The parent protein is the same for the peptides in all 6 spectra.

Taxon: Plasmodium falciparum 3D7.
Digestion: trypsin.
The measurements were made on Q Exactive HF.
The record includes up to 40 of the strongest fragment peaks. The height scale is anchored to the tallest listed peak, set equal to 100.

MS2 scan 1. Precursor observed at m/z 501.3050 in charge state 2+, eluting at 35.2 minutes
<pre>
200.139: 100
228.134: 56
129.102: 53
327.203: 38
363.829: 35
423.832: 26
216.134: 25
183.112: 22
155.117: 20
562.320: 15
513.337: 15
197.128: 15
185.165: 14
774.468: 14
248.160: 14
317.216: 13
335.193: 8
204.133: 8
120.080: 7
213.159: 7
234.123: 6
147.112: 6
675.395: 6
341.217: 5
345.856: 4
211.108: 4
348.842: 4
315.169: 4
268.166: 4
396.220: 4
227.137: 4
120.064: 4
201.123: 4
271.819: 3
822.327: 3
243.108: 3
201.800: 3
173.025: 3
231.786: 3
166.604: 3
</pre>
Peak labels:
ion	m/z
y1+	120.064
y2+	248.160
y3+	335.193
y5+	562.320
y6+	675.395
y7+	774.468
b2+	228.134
b3+	327.203
b2-NH3+	211.108
a2+	200.139
internal LS-H2O	183.112
internal LV-CO	185.165
internal LS	201.123
internal LV	213.159
internal SK	216.134
internal INL	341.217
Candidates:
1. NLVINLSKT - confident

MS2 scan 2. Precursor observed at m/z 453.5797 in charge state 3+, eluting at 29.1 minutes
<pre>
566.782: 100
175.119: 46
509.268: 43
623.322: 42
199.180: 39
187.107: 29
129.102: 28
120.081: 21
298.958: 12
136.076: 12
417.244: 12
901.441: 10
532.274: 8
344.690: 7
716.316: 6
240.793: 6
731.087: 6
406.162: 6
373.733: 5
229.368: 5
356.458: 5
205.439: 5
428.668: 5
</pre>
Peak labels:
ion	m/z
y1+	175.119
y3+	417.244
y4+	532.274
y5++	344.690
y8++	509.268
y9++	566.782
y10++	623.322
y7-NH3+	901.441
a2+	199.180
Candidates:
1. IIDVTERDIER - confident

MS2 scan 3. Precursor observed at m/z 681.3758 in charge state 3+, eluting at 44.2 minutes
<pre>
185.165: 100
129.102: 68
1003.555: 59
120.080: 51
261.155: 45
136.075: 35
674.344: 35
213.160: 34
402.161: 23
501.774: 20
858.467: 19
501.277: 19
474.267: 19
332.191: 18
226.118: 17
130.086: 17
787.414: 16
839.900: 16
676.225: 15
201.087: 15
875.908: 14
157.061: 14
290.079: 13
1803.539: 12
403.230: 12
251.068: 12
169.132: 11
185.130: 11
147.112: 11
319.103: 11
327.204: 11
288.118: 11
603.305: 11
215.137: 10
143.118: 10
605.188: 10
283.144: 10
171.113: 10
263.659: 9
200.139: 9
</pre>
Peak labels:
ion	m/z
y1+	147.112
y2+	261.155
y3+	332.191
y4+	403.230
y5+	474.267
y6+	603.305
y7+	674.344
y9+	858.467
b2+	213.160
b3+	327.204
y1-H2O+	129.102
y1-NH3+	130.086
a2+	185.165
internal SAE	288.118
internal NSAE	402.161
Candidates:
1. IVNSAEVKETLALAEAAANK - confident

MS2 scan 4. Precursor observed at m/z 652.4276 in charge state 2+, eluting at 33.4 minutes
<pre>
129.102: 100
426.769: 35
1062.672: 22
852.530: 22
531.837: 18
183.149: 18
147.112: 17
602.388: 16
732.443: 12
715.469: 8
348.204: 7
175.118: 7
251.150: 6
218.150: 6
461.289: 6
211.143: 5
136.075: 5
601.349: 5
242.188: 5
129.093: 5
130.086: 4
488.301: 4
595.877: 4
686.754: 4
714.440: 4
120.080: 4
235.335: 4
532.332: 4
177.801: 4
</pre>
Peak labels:
ion	m/z
y1+	147.112
y2+	218.150
y6+	602.388
y7+	715.469
y8+	852.530
y8++	426.769
y10+	1062.672
y10++	531.837
y11++	595.877
b2+	242.188
y1-H2O+	129.102
y1-NH3+	130.086
internal PI-CO	183.149
internal PI	211.143
internal IH	251.150
internal PIH	348.204
internal PIHI	461.289
Candidates:
1. LKPIHILSALAK - confident

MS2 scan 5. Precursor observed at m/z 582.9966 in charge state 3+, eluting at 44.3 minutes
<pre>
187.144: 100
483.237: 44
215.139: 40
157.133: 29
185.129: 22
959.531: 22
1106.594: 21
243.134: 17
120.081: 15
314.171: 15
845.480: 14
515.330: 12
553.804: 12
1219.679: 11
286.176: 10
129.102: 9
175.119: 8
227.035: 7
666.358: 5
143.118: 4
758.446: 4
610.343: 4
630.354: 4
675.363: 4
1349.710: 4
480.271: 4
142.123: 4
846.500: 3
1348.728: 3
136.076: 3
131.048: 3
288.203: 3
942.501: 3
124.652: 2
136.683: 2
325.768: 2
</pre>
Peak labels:
ion	m/z
y1+	175.119
y2+	288.203
y4+	515.330
y5+	630.354
y6+	758.446
y7+	845.480
y8+	959.531
y8++	480.271
y9+	1106.594
y9++	553.804
y10+	1219.679
y10++	610.343
y11+	1348.728
b2+	215.139
b3+	286.176
y8-NH3+	942.501
y11-NH3++	666.358
a2+	187.144
internal LA-CO	157.133
internal LA	185.129
internal IE	243.134
internal AIE	314.171
imm. F	120.081
Candidates:
1. TLAIELFNSKDNLIR - confident

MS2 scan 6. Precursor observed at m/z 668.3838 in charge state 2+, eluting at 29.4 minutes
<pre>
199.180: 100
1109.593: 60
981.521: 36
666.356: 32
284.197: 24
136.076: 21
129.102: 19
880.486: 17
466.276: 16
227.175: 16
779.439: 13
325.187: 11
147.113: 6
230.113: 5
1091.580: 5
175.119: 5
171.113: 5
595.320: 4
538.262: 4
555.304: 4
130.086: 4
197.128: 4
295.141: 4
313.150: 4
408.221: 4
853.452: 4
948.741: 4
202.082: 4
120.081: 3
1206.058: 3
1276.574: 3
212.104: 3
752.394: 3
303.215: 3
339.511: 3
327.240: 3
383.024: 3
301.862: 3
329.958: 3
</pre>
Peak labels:
ion	m/z
y1+	147.113
y2+	303.215
y3+	466.276
y4+	595.320
y5+	666.356
y6+	779.439
y7+	880.486
y10+	1109.593
y10++	555.304
b2+	227.175
b3+	284.197
y1-H2O+	129.102
y1-NH3+	130.086
y10-H2O+	1091.580
a2+	199.180
internal IG	171.113
internal GAT-H2O	212.104
internal GAT	230.113
imm. Y	136.076
Candidates:
1. LIGATTIAEYRK - confident

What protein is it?
Heat shock protein 101 (PF3D7_1116800, Q8IIJ8).

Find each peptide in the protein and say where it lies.
LKPIHILSALAK (60-71), IVNSAEVKETLALAEAAANK (112-131), LIGATTIAEYRK (339-350), IIDVTERDIER (440-450), TLAIELFNSKDNLIR (650-664), NLVINLSKT (898-906).

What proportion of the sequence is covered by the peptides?
That is 79 of 906 residues, so 9%.